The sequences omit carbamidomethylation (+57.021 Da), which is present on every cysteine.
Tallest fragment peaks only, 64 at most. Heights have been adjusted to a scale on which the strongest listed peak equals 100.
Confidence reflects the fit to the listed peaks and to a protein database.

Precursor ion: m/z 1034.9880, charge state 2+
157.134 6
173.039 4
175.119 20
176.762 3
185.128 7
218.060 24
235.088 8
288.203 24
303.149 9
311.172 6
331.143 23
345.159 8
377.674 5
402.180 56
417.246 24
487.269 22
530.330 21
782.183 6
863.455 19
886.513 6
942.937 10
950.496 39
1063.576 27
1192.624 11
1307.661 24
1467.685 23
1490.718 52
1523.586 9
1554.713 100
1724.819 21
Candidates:
#1 AICGISCDELSSM(+15.99)VLELR	0.99
Formula: C84H145N23O31S3
Monoisotopic mass: 2067.9639 Da
Share of listed intensity explained: 84%
Cleavages seen: 13 of 17
Order not fixed by the main ion series: A1-I2, S11-V14
Identified fragments:
a2	157.13
y1	175.12
b2	185.13
internal CG	218.06
y2	288.20
internal ICG	331.14
b3	345.16
b4	402.18
y3	417.25
y4	530.33
y16^2	942.94
y8	950.50
y9	1063.58
y10	1192.62
y11	1307.66
y12	1467.69
y13-64	1490.72
y13	1554.71
y15	1724.82

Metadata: The sample was sourced from Homo sapiens. Conditions of this sample: strain: OVCAR433; material: exosomes from cell culture; health: epithelial ovarian cancer; method: Q Exactive LC-MS/MS. Fragmented using HCD.